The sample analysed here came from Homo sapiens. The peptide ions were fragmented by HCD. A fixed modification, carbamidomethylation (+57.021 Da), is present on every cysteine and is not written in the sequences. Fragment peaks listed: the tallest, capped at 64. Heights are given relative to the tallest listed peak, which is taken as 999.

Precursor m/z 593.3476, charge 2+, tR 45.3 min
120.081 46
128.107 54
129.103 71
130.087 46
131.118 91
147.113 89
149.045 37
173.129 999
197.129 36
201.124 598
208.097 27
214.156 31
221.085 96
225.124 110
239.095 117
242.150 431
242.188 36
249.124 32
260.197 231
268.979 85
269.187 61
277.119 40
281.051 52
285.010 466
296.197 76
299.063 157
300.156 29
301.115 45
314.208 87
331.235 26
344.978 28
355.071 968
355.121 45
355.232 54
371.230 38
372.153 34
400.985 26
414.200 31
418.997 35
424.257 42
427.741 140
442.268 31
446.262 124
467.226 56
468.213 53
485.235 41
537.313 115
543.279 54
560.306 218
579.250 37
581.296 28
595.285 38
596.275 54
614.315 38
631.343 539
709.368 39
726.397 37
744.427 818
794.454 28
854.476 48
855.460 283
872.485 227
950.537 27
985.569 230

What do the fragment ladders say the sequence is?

The precursor at m/z 593.3476 with charge 2+ has a neutral mass of 1184.681 Da.

y series, C-terminal end first, starting from the mass of water plus a proton (19.018):
y1 147.113: +128.095 = K
y2 260.197: +113.084 = L/I
y ion 446.262: +186.065 = a gap that may be W, or A + D, or E + G (this step gives no order)
y ion 560.306: +114.044 = N
y ion 631.343: +71.037 = A
y ion 744.427: +113.084 = L/I
y ion 872.485: +128.058 = Q
y ion 985.569: +113.084 = L/I
From: last y ion; to: whole peptide (MH+); difference: 200.12 = a gap that may be L/I + S, or T + V (this step gives no order)

Beginning at a proton (1.007), read the b ions from the N-terminus:
b2 201.124: +200.117 = a gap that may be L/I + S, or T + V (this step gives no order)
b3 314.208: +113.084 = L/I
b4 442.268: +128.060 = Q

From these steps alone: [gap 200.117]LQLAN[gap 186.065]LK. L = Leu or Ile.

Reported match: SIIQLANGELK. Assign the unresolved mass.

The gap of 200.117 is SI, calculated 200.116.
The gap of 186.065 is GE, calculated 186.064.
Total: 1184.676 Da calculated, 1184.681 Da from the precursor.

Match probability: 0.99
What each peak is:
129.103	y1-H2O
130.087	y1-NH3
147.113	y1
173.129	a2
201.124	b2
214.156	int(IQ-CO)
242.150	int(IQ)
242.188	y2-H2O
260.197	y2
296.197	b3-H2O
300.156	int(GEL)
301.115	int(NGE)
314.208	b3
355.232	int(IIQ)
371.230	y3-H2O
372.153	int(ANGE)
414.200	int(NGEL)
424.257	b4-H2O
427.741	y8-H2O 2+
442.268	b4
446.262	y4
543.279	y5-NH3
560.306	y5
614.315	y6-NH3
631.343	y6
744.427	y7
854.476	y8-H2O
855.460	y8-NH3
872.485	y8
985.569	y9